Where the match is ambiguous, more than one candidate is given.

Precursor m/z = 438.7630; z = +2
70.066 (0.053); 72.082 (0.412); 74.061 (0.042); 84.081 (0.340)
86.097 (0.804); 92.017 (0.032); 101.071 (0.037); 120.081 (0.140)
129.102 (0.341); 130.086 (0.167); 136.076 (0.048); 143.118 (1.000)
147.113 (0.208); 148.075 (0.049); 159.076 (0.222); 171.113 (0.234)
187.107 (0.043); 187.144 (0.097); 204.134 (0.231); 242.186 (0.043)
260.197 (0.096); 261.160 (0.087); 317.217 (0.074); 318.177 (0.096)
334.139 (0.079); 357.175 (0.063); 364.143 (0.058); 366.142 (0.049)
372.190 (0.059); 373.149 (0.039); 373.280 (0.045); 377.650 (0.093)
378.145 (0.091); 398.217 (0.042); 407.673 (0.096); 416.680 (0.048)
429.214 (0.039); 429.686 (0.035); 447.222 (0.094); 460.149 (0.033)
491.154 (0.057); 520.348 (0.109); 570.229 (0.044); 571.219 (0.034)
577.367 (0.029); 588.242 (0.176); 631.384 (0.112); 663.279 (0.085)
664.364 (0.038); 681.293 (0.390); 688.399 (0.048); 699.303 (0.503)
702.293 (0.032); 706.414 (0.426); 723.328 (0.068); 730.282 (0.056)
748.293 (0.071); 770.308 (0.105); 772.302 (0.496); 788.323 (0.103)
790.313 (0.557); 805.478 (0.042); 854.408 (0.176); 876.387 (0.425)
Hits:
* AVE[+57.0215]FLLK, probability 0.90
Molecular formula: C42H69N9O11; Theoretical neutral mass: 875.5117 Da; Matched intensity: 46%; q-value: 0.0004; Protein: chitinase (SAMN05444388_102313, A0A1M5IZ07); Measured neutral mass: 875.511 Da
Fragment annotation:
72.082  V immonium
84.081  K-NH3 immonium
86.097  L/I immonium
120.081  F immonium
129.102  y1-H2O
130.086  y1-NH3
143.118  a2
147.113  y1
171.113  b2
242.186  y2-H2O
260.197  y2
357.175  b3
373.280  y3
429.214  internal-E[+57.0215]FL-H2O
447.222  internal-E[+57.0215]FL
520.348  y4
688.399  y5-H2O
706.414  y5
805.478  y6

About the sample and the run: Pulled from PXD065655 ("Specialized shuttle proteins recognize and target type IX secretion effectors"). The sample analysed here came from Flavobacterium johnsoniae. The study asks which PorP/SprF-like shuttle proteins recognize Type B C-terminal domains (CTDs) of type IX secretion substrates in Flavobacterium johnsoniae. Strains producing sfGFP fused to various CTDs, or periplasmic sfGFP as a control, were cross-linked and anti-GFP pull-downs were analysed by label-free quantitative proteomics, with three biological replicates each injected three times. Experimental condition: strain: CJ1827 (streptomycin-resistant derivative of ATCC 17061); material: cell lysate; medium: Casitone Yeast Extract (CYE); extract: anti-GFP co-immunoprecipitation after DSSO cross-linking. The proteins underwent trypsin digestion. MS used: Q Exactive Plus. Fragment peaks have been charge-reduced to 1+ wherever their charge could be determined.